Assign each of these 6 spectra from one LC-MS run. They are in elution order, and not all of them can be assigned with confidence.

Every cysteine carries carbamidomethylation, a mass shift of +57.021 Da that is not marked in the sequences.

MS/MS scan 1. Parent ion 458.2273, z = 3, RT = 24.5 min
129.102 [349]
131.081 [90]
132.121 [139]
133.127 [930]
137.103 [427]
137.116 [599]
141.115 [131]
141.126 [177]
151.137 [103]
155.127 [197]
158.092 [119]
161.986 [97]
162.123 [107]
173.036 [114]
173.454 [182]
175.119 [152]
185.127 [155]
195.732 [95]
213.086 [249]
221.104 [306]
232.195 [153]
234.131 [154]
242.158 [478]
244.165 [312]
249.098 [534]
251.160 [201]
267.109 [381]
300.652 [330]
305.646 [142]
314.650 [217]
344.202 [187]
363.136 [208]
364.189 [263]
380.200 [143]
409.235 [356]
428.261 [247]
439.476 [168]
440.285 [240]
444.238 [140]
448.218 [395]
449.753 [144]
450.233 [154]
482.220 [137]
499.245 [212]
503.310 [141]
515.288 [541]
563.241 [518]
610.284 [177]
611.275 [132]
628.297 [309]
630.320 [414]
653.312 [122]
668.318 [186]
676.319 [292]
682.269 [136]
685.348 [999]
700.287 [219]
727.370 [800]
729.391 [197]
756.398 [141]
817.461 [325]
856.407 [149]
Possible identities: {"EHNK(+8.01)EPDSSVSK(+8.01)": "almost certain, 99%"}
Calculated mass: 1371.6601 Da
Mass error: -0.0 ppm
Intensity explained: 35%
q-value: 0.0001
Organism: Homo sapiens
Order not fixed by the main ion series: E1-H2, N3-K4, S9-V10
Assignments:
129.102 [349] (unassigned)
131.081 [90] (unassigned)
132.121 [139] (unassigned)
133.127 [930] (unassigned)
137.103 [427] (unassigned)
137.116 [599] (y1-H2O)
141.115 [131] (unassigned)
141.126 [177] (unassigned)
151.137 [103] (unassigned)
155.127 [197] (y1)
158.092 [119] (unassigned)
161.986 [97] (unassigned)
162.123 [107] (unassigned)
173.036 [114] (unassigned)
173.454 [182] (unassigned)
175.119 [152] (unassigned)
185.127 [155] (unassigned)
195.732 [95] (unassigned)
213.086 [249] (unassigned)
221.104 [306] (unassigned)
232.195 [153] (unassigned)
234.131 [154] (unassigned)
242.158 [478] (y2)
244.165 [312] (unassigned)
249.098 [534] (b2-H2O)
251.160 [201] (unassigned)
267.109 [381] (b2)
300.652 [330] (unassigned)
305.646 [142] (unassigned)
314.650 [217] (b5-H2O^2+)
344.202 [187] (unassigned)
363.136 [208] (b3-H2O)
364.189 [263] (y7^2+)
380.200 [143] (int. NK(+8.01)E)
409.235 [356] (unassigned)
428.261 [247] (y4)
439.476 [168] (unassigned)
440.285 [240] (unassigned)
444.238 [140] (unassigned)
448.218 [395] (unassigned)
449.753 [144] (unassigned)
450.233 [154] (unassigned)
482.220 [137] (unassigned)
499.245 [212] (b4-H2O)
503.310 [141] (unassigned)
515.288 [541] (y5)
563.241 [518] (unassigned)
610.284 [177] (unassigned)
611.275 [132] (unassigned)
628.297 [309] (b5-H2O)
630.320 [414] (y6)
653.312 [122] (unassigned)
668.318 [186] (unassigned)
676.319 [292] (unassigned)
682.269 [136] (unassigned)
685.348 [999] (unassigned)
700.287 [219] (unassigned)
727.370 [800] (y7)
729.391 [197] (unassigned)
756.398 [141] (unassigned)
817.461 [325] (unassigned)
856.407 [149] (y8)

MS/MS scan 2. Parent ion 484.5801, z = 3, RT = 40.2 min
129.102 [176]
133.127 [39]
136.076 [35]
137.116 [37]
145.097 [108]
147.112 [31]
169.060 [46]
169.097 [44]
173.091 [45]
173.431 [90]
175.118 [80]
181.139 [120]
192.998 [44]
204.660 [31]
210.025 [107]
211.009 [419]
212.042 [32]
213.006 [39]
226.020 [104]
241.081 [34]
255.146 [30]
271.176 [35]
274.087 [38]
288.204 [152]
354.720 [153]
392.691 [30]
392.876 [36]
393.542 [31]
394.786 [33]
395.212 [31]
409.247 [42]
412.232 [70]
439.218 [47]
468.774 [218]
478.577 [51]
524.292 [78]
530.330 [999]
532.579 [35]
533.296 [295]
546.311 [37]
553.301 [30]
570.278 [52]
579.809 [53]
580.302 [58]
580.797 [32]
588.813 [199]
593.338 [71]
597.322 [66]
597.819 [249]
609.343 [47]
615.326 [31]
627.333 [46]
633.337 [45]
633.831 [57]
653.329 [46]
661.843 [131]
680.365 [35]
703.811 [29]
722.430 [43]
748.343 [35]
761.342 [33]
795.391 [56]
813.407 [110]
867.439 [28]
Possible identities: {"EGAEEIDR(+6.02)HVER(+6.02)": "almost certain, 99%"}
Calculated mass: 1450.7203 Da
Mass error: -1.3 ppm
Intensity explained: 31%
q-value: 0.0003
Organism: Homo sapiens
Order not fixed by the main ion series: V10-E11
Assignments:
129.102 [176] (unassigned)
133.127 [39] (unassigned)
136.076 [35] (unassigned)
137.116 [37] (unassigned)
145.097 [108] (unassigned)
147.112 [31] (unassigned)
169.060 [46] (b2-H2O)
169.097 [44] (unassigned)
173.091 [45] (unassigned)
173.431 [90] (unassigned)
175.118 [80] (unassigned)
181.139 [120] (y1)
192.998 [44] (unassigned)
204.660 [31] (unassigned)
210.025 [107] (unassigned)
211.009 [419] (unassigned)
212.042 [32] (unassigned)
213.006 [39] (unassigned)
226.020 [104] (unassigned)
241.081 [34] (unassigned)
255.146 [30] (unassigned)
271.176 [35] (unassigned)
274.087 [38] (unassigned)
288.204 [152] (unassigned)
354.720 [153] (y5^2+)
392.691 [30] (unassigned)
392.876 [36] (unassigned)
393.542 [31] (unassigned)
394.786 [33] (unassigned)
395.212 [31] (unassigned)
409.247 [42] (y3)
412.232 [70] (y6^2+)
439.218 [47] (unassigned)
468.774 [218] (y7^2+)
478.577 [51] (precursor-H2O^3+)
524.292 [78] (y8-H2O^2+)
530.330 [999] (unassigned)
532.579 [35] (unassigned)
533.296 [295] (y8^2+)
546.311 [37] (y4)
553.301 [30] (unassigned)
570.278 [52] (unassigned)
579.809 [53] (unassigned)
580.302 [58] (unassigned)
580.797 [32] (unassigned)
588.813 [199] (y9-H2O^2+)
593.338 [71] (unassigned)
597.322 [66] (unassigned)
597.819 [249] (y9^2+)
609.343 [47] (unassigned)
615.326 [31] (unassigned)
627.333 [46] (unassigned)
633.337 [45] (y10^2+)
633.831 [57] (unassigned)
653.329 [46] (y11-NH3^2+)
661.843 [131] (y11^2+)
680.365 [35] (unassigned)
703.811 [29] (unassigned)
722.430 [43] (unassigned)
748.343 [35] (unassigned)
761.342 [33] (unassigned)
795.391 [56] (unassigned)
813.407 [110] (unassigned)
867.439 [28] (unassigned)

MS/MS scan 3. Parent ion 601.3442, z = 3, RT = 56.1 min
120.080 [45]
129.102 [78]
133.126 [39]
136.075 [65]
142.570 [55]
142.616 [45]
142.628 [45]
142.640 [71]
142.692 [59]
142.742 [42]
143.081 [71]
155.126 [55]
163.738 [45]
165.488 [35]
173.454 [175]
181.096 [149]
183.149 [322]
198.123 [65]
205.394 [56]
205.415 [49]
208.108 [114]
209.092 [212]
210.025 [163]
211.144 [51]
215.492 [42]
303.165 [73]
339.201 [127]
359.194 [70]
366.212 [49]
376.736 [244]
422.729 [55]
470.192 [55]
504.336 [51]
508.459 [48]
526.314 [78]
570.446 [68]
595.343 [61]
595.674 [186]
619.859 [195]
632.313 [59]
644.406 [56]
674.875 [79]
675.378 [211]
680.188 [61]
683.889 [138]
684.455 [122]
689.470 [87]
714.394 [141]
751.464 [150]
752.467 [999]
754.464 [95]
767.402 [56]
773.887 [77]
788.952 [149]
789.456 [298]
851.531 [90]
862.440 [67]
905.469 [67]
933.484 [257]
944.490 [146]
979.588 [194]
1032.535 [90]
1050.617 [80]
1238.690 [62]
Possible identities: {"QPPIQSTAGAVPVR(+6.02)NEK(+4.03)": "highly likely, 90%"}
Calculated mass: 1801.0091 Da
Mass error: +0.9 ppm
Intensity explained: 55%
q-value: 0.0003
Organism: Homo sapiens
Order not fixed by the main ion series: Q1-P2, P3-I4, S6-T7, G9-A10, P12-K17
Assignments:
120.080 [45] (unassigned)
129.102 [78] (unassigned)
133.126 [39] (y1-H2O)
136.075 [65] (unassigned)
142.570 [55] (unassigned)
142.616 [45] (unassigned)
142.628 [45] (unassigned)
142.640 [71] (unassigned)
142.692 [59] (unassigned)
142.742 [42] (unassigned)
143.081 [71] (unassigned)
155.126 [55] (unassigned)
163.738 [45] (unassigned)
165.488 [35] (unassigned)
173.454 [175] (unassigned)
181.096 [149] (unassigned)
183.149 [322] (int. PI-CO)
198.123 [65] (a2)
205.394 [56] (unassigned)
205.415 [49] (unassigned)
208.108 [114] (b2-H2O)
209.092 [212] (b2-NH3)
210.025 [163] (unassigned)
211.144 [51] (int. PI)
215.492 [42] (unassigned)
303.165 [73] (unassigned)
339.201 [127] (int. PIQ)
359.194 [70] (unassigned)
366.212 [49] (unassigned)
376.736 [244] (y6^2+)
422.729 [55] (unassigned)
470.192 [55] (unassigned)
504.336 [51] (unassigned)
508.459 [48] (unassigned)
526.314 [78] (unassigned)
570.446 [68] (unassigned)
595.343 [61] (precursor-H2O^3+)
595.674 [186] (precursor-NH3^3+)
619.859 [195] (y12^2+)
632.313 [59] (unassigned)
644.406 [56] (unassigned)
674.875 [79] (y13-H2O^2+)
675.378 [211] (y13-NH3^2+)
680.188 [61] (unassigned)
683.889 [138] (y13^2+)
684.455 [122] (unassigned)
689.470 [87] (unassigned)
714.394 [141] (unassigned)
751.464 [150] (unassigned)
752.467 [999] (y6)
754.464 [95] (unassigned)
767.402 [56] (unassigned)
773.887 [77] (unassigned)
788.952 [149] (y15^2+)
789.456 [298] (unassigned)
851.531 [90] (y7)
862.440 [67] (b9-H2O)
905.469 [67] (unassigned)
933.484 [257] (b10-H2O)
944.490 [146] (unassigned)
979.588 [194] (y9)
1032.535 [90] (b11-H2O)
1050.617 [80] (y10)
1238.690 [62] (y12)

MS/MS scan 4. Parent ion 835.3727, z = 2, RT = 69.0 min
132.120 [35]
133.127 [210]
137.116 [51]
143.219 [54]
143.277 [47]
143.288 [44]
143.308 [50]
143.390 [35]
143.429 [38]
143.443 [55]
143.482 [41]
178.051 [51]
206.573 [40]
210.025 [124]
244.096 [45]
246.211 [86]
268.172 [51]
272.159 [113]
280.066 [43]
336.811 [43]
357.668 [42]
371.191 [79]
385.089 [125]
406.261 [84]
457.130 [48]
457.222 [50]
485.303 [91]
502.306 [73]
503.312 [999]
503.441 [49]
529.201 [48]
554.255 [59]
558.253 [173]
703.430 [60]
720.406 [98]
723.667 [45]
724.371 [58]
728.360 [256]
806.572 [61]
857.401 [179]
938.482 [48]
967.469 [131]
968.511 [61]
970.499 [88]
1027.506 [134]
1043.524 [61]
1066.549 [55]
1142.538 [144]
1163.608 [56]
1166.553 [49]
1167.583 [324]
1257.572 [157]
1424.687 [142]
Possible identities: {"GGGGGQDNGLEGLGNDSR(+10.01)": "highly likely, 90%"}
Calculated mass: 1668.7327 Da
Mass error: -1.1 ppm
Intensity explained: 17%
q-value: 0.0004
Organism: Homo sapiens
Order not fixed by the main ion series: G1-D7, G9-L10, G12-L13, G14-D16, S17-R18
Assignments:
132.120 [35] (unassigned)
133.127 [210] (unassigned)
137.116 [51] (unassigned)
143.219 [54] (unassigned)
143.277 [47] (unassigned)
143.288 [44] (unassigned)
143.308 [50] (unassigned)
143.390 [35] (unassigned)
143.429 [38] (unassigned)
143.443 [55] (unassigned)
143.482 [41] (unassigned)
178.051 [51] (unassigned)
206.573 [40] (unassigned)
210.025 [124] (unassigned)
244.096 [45] (unassigned)
246.211 [86] (unassigned)
268.172 [51] (unassigned)
272.159 [113] (y2)
280.066 [43] (unassigned)
336.811 [43] (unassigned)
357.668 [42] (unassigned)
371.191 [79] (unassigned)
385.089 [125] (unassigned)
406.261 [84] (unassigned)
457.130 [48] (unassigned)
457.222 [50] (unassigned)
485.303 [91] (unassigned)
502.306 [73] (unassigned)
503.312 [999] (unassigned)
503.441 [49] (unassigned)
529.201 [48] (b7)
554.255 [59] (unassigned)
558.253 [173] (y5)
703.430 [60] (unassigned)
720.406 [98] (unassigned)
723.667 [45] (unassigned)
724.371 [58] (unassigned)
728.360 [256] (y7)
806.572 [61] (unassigned)
857.401 [179] (y8)
938.482 [48] (unassigned)
967.469 [131] (unassigned)
968.511 [61] (unassigned)
970.499 [88] (unassigned)
1027.506 [134] (y10)
1043.524 [61] (unassigned)
1066.549 [55] (unassigned)
1142.538 [144] (unassigned)
1163.608 [56] (unassigned)
1166.553 [49] (unassigned)
1167.583 [324] (unassigned)
1257.572 [157] (unassigned)
1424.687 [142] (unassigned)

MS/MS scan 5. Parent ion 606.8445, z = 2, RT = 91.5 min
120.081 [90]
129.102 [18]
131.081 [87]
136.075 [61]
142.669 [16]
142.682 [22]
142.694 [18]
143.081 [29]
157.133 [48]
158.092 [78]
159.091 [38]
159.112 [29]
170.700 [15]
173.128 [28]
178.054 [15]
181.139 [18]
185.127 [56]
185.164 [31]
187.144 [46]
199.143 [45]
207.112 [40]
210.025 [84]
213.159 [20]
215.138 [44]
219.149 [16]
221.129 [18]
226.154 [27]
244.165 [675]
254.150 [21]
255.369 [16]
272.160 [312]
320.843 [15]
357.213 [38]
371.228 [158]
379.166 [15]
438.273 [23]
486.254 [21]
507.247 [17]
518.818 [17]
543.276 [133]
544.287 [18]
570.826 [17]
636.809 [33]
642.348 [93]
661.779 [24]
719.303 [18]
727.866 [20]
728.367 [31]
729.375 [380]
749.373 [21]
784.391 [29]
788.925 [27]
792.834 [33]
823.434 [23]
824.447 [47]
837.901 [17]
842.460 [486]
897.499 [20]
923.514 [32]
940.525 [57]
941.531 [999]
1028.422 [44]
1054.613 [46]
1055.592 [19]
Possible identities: no peptide assigned

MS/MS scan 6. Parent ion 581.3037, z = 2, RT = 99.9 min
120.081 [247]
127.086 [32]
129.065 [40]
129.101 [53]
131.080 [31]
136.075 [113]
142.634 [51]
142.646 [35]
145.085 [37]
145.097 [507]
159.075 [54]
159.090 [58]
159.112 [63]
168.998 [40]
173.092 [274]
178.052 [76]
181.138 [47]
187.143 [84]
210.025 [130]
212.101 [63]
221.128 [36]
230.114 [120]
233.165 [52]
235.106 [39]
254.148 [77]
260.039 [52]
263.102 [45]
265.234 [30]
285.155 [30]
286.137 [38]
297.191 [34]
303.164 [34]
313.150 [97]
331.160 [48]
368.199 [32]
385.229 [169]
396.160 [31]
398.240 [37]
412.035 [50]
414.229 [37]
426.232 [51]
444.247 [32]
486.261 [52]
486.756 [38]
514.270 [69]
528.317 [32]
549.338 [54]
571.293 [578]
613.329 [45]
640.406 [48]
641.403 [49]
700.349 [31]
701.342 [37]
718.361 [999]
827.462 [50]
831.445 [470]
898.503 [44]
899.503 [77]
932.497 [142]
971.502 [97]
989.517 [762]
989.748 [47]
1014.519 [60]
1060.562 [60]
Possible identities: {"TAGTLFGEGFR(+6.02)": "almost certain, 99%"}
Calculated mass: 1160.5922 Da
Mass error: +0.6 ppm
Intensity explained: 73%
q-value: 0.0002
Order not fixed by the main ion series: G9-F10
Assignments:
120.081 [247] (imm(F))
127.086 [32] (unassigned)
129.065 [40] (int. AG)
129.101 [53] (unassigned)
131.080 [31] (int. GT-CO)
136.075 [113] (unassigned)
142.634 [51] (unassigned)
142.646 [35] (unassigned)
145.085 [37] (unassigned)
145.097 [507] (a2)
159.075 [54] (int. GT)
159.090 [58] (unassigned)
159.112 [63] (unassigned)
168.998 [40] (unassigned)
173.092 [274] (b2)
178.052 [76] (unassigned)
181.138 [47] (y1)
187.143 [84] (unassigned)
210.025 [130] (unassigned)
212.101 [63] (b3-H2O)
221.128 [36] (unassigned)
230.114 [120] (b3)
233.165 [52] (unassigned)
235.106 [39] (unassigned)
254.148 [77] (unassigned)
260.039 [52] (unassigned)
263.102 [45] (unassigned)
265.234 [30] (unassigned)
285.155 [30] (unassigned)
286.137 [38] (unassigned)
297.191 [34] (unassigned)
303.164 [34] (a4)
313.150 [97] (b4-H2O)
331.160 [48] (b4)
368.199 [32] (y3-NH3)
385.229 [169] (y3)
396.160 [31] (unassigned)
398.240 [37] (unassigned)
412.035 [50] (unassigned)
414.229 [37] (unassigned)
426.232 [51] (b5-H2O)
444.247 [32] (b5)
486.261 [52] (y9-H2O^2+)
486.756 [38] (unassigned)
514.270 [69] (y4)
528.317 [32] (unassigned)
549.338 [54] (unassigned)
571.293 [578] (y5)
613.329 [45] (unassigned)
640.406 [48] (unassigned)
641.403 [49] (unassigned)
700.349 [31] (y6-H2O)
701.342 [37] (y6-NH3)
718.361 [999] (y6)
827.462 [50] (unassigned)
831.445 [470] (y7)
898.503 [44] (unassigned)
899.503 [77] (unassigned)
932.497 [142] (y8)
971.502 [97] (y9-H2O)
989.517 [762] (y9)
989.748 [47] (unassigned)
1014.519 [60] (unassigned)
1060.562 [60] (y10)

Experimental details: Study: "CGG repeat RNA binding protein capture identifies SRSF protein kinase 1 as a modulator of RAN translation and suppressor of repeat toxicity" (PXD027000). Organism of origin: Homo sapiens. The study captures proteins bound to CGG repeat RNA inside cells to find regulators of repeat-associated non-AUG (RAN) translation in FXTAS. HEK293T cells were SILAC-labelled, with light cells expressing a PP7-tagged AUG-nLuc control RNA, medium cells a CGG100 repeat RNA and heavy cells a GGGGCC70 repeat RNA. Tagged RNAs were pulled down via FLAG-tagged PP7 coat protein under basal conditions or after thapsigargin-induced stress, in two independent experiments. Peptides were generated by digestion with trypsin. Instrument = Orbitrap Fusion; fragmentation = HCD.